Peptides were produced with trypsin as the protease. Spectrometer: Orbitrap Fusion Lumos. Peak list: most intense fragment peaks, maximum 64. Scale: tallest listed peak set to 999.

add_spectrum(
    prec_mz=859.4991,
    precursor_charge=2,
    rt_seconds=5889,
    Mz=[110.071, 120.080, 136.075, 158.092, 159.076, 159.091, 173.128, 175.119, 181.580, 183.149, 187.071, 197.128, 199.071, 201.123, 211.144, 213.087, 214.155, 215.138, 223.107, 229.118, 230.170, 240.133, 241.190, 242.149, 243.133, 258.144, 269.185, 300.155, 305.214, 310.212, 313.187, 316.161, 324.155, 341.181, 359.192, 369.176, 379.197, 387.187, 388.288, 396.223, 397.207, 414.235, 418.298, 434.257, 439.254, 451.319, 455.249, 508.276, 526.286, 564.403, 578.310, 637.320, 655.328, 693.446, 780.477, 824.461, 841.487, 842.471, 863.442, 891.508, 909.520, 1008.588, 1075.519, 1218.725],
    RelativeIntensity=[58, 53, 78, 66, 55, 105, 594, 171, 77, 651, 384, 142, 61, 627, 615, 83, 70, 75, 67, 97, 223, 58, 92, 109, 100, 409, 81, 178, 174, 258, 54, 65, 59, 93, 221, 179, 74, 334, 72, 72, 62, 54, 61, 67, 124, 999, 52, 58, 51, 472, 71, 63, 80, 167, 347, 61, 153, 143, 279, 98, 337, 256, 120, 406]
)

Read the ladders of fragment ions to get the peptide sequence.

Precursor m/z 859.4991, charge 2+, neutral mass 1716.984 Da.

Starting from water plus a proton (19.018), the y series reads from the C-terminus:
y1 451.319: +432.301 = K(+304.21)
y2 564.403: +113.084 = L/I
y3 693.446: +129.043 = E
y4 780.477: +87.031 = S
y5 909.520: +129.043 = E
y6 1008.588: +99.068 = V
y8 1218.725: +210.137 = a gap (could be L/I + P, in either order)
Mass difference, last y ion to MH+: 499.27 = a gap, left open

b series, N-terminal residue first, counted from a proton (1.007):
b2 201.123: +200.116 = a gap (could be L/I + S, or T + V, in either order)
b3 258.144: +57.021 = G
b4 387.187: +129.043 = E

Across the two ladders, b 387.187 to the complement of y 1218.725: 113.09 = L/I

The steps fix [200.116]GEL[210.137]VESELK[TMTpro], where a mass stands for residues that they leave open. L stands for leucine or isoleucine, which have the same mass.

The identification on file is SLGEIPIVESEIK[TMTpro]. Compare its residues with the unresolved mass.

The gap of 200.116 is SL, calculated 200.116.
The gap of 210.137 is PI, calculated 210.137.
Whole peptide: calculated 1716.983 Da, measured 1716.984.

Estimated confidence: 0.99
Annotated peaks: 159.076 -> int GE-CO; 173.128 -> a2; 183.149 -> int IP-CO; 187.071 -> int GE; 201.123 -> b2; 211.144 -> int IP; 215.138 -> int EI-CO; 229.118 -> int VE; 240.133 -> b3-H2O; 243.133 -> int EI; 258.144 -> b3; 300.155 -> int LGE; 305.214 -> tag ion; 310.212 -> int PIV; 359.192 -> a4; 369.176 -> b4-H2O; 387.187 -> b4; 397.207 -> int GEIP; 439.254 -> int PIVE; 451.319 -> y1; 526.286 -> int PIVES; 564.403 -> y2; 655.328 -> int PIVESE; 693.446 -> y3; 780.477 -> y4; 891.508 -> y5-H2O; 909.520 -> y5; 1008.588 -> y6; 1218.725 -> y8